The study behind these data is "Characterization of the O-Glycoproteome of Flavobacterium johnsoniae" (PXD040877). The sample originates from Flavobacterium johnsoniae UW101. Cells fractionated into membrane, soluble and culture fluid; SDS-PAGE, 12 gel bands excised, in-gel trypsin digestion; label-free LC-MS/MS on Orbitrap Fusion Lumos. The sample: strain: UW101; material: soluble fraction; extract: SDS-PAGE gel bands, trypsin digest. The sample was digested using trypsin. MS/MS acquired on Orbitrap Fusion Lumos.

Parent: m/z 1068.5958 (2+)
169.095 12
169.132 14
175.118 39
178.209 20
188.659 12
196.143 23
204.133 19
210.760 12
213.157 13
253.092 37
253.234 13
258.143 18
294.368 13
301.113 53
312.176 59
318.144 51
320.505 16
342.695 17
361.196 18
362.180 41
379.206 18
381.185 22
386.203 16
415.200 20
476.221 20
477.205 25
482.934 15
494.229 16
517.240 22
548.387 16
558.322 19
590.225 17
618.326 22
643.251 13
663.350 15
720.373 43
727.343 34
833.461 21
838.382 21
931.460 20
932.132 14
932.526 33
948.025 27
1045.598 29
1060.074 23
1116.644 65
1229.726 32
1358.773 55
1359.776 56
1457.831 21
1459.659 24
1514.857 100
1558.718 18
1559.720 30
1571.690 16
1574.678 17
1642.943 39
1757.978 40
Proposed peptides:
* QIHDKGVEIAIVIGGGNIFR	confident
Mods: none
Formula: C96H158N28O27
Calculated monoisotopic mass: 2135.1851 Da
Precursor mass error: -3.8 ppm
Explained intensity: 55%
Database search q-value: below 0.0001
Species: Flavobacterium johnsoniae
Observed mass: 2135.177 Da
Order taken from the database: Q1-I2, G15-F19
Assignments: 175.12 (y1); 663.35 (y6); 720.37 (y7); 833.46 (y8); 932.53 (y9); 1045.60 (y10); 1116.64 (y11); 1229.73 (y12); 1358.77 (y13); 1457.83 (y14); 1514.86 (y15); 1642.94 (y16); 1757.98 (y17); 948.03 (y18(2+)); 379.21 (b3); 494.23 (b4); 361.20 (b3-H2O); 362.18 (b3-NH3); 476.22 (b4-H2O); 477.21 (b4-NH3); 1060.07 (prec-NH3(2+)); 213.16 (IV internal); 253.09 (HD internal); 381.19 (HDK internal); 1359.78 (y13 isotope)